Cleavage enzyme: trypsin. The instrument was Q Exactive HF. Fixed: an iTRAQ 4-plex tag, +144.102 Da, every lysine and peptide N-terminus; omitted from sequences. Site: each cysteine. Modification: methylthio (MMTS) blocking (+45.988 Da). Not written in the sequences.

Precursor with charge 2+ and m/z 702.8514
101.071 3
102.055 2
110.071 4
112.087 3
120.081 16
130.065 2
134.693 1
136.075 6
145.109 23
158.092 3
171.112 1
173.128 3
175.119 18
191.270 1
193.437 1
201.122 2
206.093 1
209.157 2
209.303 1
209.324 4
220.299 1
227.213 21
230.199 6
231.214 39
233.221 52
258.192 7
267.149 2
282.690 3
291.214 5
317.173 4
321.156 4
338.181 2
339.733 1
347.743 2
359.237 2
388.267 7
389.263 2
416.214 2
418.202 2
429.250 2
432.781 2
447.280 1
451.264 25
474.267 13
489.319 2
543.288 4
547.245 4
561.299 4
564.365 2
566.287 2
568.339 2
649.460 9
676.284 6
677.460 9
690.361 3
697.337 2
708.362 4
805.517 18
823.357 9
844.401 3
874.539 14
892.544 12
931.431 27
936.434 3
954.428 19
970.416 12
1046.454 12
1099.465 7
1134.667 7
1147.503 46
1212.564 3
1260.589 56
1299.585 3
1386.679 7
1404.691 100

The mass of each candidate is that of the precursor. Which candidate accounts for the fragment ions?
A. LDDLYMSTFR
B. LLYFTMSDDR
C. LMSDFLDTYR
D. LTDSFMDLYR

D = LTDSFMDLYR. Matched b and y ions per candidate: 4 for A, 3 for B, 4 for C and 15 for D.

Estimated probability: 99%
Explained peaks:
R-NH3 immonium: 112.09
F immonium: 120.08
Y immonium: 136.08
cleaved tag: 145.11
y(1)-NH3: 158.09
y(1): 175.12
a(1): 230.20
b(1): 258.19
y(2)-NH3: 321.16
y(2): 338.18
b(2): 359.24
y(3): 451.26
b(3): 474.27
b(4)-H2O: 543.29
b(4): 561.30
y(4): 566.29
b(5)-H2O: 690.36
y(5): 697.34
b(5): 708.36
y(6): 844.40
y(7): 931.43
b(7)-H2O: 936.43
b(7): 954.43
y(8): 1046.45
y(9): 1147.50
b(9)-H2O: 1212.56
precursor: 1404.69
Probable second peptide in the scan: KFLQSLEFFEENER [z=3] - y(3) 418.20, y(4) 547.25, y(5) 676.28, b(3) 677.46, b(4) 805.52, y(6) 823.36, b(5) 892.54, y(7) 970.42, y(8) 1099.47, b(7) 1134.67, y(10) 1299.59